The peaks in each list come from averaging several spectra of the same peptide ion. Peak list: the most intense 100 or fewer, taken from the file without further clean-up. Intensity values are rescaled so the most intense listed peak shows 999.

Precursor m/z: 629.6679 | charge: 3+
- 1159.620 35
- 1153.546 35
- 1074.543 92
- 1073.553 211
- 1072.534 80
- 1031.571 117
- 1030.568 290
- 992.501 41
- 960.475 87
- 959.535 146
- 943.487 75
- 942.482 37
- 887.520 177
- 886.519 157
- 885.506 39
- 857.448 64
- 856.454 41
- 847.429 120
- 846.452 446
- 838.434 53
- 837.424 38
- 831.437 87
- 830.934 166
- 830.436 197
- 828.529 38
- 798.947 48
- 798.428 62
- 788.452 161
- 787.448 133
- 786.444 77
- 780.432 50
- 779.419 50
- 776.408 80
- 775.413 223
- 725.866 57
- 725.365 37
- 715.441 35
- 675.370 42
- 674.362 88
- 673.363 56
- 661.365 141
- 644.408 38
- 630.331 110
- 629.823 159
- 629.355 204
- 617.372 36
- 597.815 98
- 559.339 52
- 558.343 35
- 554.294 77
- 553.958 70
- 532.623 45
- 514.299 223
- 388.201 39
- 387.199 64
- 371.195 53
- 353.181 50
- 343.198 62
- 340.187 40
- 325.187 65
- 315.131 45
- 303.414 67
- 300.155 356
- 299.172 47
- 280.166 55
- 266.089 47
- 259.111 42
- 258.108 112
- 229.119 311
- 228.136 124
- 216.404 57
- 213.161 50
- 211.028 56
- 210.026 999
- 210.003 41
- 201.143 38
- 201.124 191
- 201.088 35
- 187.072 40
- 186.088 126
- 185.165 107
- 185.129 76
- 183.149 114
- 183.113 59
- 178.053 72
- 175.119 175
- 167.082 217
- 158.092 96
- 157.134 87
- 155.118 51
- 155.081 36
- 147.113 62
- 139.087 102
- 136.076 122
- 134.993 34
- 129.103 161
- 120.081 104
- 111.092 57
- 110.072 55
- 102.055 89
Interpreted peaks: 830.44: y15++, 201.12: y2-NH3, 830.93: y15++ isotope, 129.10: y1-H2O, 228.14: b2, 102.06: imm E, 831.44: y15++ 2nd isotope, 554.29: y15+++ isotope, 553.96: y15+++, 325.19: b3, 147.11: y1, 798.43: y15-CH4SO++, 725.87: y13++ isotope, 992.50: y9, 725.37: y13++, 617.37: y6
Hits:
1. NLPIETNIM[Oxidation]DLEAAKAK: strong, 90%
Calculated monoisotopic mass: 1885.9819 Da | Bonds covered: 6 of 16 | Protein: Alanine--tRNA ligase (alaS, P00957) | Organism: Escherichia coli

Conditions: Sample origin: Escherichia coli. Which fragmentation method? HCD.